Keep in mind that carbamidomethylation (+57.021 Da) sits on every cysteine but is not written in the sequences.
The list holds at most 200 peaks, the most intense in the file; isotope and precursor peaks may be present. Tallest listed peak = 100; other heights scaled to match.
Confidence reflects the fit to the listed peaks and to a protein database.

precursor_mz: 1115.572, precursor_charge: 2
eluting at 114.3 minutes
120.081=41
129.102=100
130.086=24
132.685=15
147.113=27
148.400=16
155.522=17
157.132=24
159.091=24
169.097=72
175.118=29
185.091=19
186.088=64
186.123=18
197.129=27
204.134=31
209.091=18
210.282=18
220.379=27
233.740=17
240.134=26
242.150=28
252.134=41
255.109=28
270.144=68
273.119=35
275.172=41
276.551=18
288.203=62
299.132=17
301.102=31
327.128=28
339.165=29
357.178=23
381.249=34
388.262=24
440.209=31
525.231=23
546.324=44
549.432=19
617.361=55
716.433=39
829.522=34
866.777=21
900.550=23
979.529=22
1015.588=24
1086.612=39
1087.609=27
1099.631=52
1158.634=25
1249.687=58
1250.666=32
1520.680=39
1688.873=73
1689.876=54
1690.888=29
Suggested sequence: NASPATPDNLYADALVASALAGK
Match confidence: 99%
Could also be: none
Mods: none
Chemical formula: C97H156N26O34
Calculated monoisotopic mass: 2229.1277 Da
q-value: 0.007
Termini: one end was not made by the enzyme
Fragment ions:
129.102: y1-H2O
130.086: y1-NH3
147.113: y1
186.088: b2
186.123: y2-H2O
204.134: y2
242.150: int(LAG)
252.134: int(PAT-H2O)
255.109: b3-H2O
270.144: int(PAT)
273.119: b3
275.172: y3
327.128: int(PDN)
357.178: int(SPAT)
388.262: y4
525.231: b6-NH3
546.324: y6
617.361: y7
716.433: y8
829.522: y9
900.550: y10
979.529: y20²⁺
1015.588: y11
1086.612: y12
1087.609: y12 iso1
1249.687: y13
1688.873: y17
1689.876: y17 iso1
1690.888: y17 iso2

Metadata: A chain-elongating enrichment culture dominated by Clostridium kluyveri was grown in batch bioreactors with ethanol as the only substrate (or with added acetate or butyrate) to test whether the catabolic stoichiometry shifts, for example to direct ethanol-to-hexanoate conversion. Whole-cell shotgun proteomics compared biomass from the inoculum with samples taken at the start of later metabolic phases of the ethanol-only batch, each injected in technical replicate. Recorded for this sample: organism: Clostridium kluyveri-dominated enrichment culture; material: cell pellet; medium: mineral medium. The digesting enzyme was trypsin. For these measurements the instrument was Q Exactive and fragmentation was done by HCD.